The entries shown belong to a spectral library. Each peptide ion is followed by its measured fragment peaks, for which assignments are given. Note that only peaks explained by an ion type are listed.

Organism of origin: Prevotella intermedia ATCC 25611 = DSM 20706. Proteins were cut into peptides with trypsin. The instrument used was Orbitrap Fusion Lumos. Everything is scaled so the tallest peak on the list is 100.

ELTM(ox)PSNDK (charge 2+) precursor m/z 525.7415
84.08	6	immonium K-NH3
86.10	47	immonium L/I
129.10	31	y1-H2O
147.11	9	y1
215.14	30	a2
243.13	6	b2
249.09	7	internal TM(ox)
326.17	17	b3-H2O
404.68	6	y7(2+)
414.16	9	internal PSND
463.22	7	y4
542.26	6	y5-H2O
560.27	100	y5
707.30	12	y6
744.35	8	y7-CH4SO
808.35	16	y7
ID confidence: 99%

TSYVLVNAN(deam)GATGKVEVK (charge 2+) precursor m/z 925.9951
136.08	48	immonium Y
147.11	14	y1
213.16	15	internal VL
235.14	13	internal YV-CO
246.18	16	y2
251.10	10	internal SY
263.14	15	internal YV
332.16	7	internal SYV-H2O
334.14	100	b3-H2O
350.17	12	internal SYV
352.15	84	b3
376.22	7	internal YVL
423.22	22	a4
433.21	10	b4-H2O
451.22	58	b4
474.29	19	y4
536.31	13	a5
546.29	19	b5-H2O
564.30	26	b5
594.82	9	y12(2+)
602.39	10	y5
659.41	19	y6
760.46	20	y7
888.51	67	y9
1003.54	57	y10
1074.58	42	y11
1171.60	16	y12-NH3
1188.62	90	y12
1287.69	54	y13
1383.74	9	y14-NH3
1400.77	42	y14
1499.84	8	y15
ID confidence: 99%

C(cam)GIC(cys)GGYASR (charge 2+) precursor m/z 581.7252
86.10	14	immonium L/I
133.04	15	a1
136.08	13	immonium Y
175.12	13	y1
190.06	9	a2
218.06	81	b2
262.15	7	y2
278.11	18	internal GGY
303.15	25	a3
331.14	40	b3
333.19	12	y3
416.66	10	y7(2+)
496.25	5	y4
553.27	14	y5
572.72	9	precursor-H2O(2+)
610.29	78	y6
832.31	100	y7
945.39	15	y8
1002.41	12	y9
ID confidence: 90%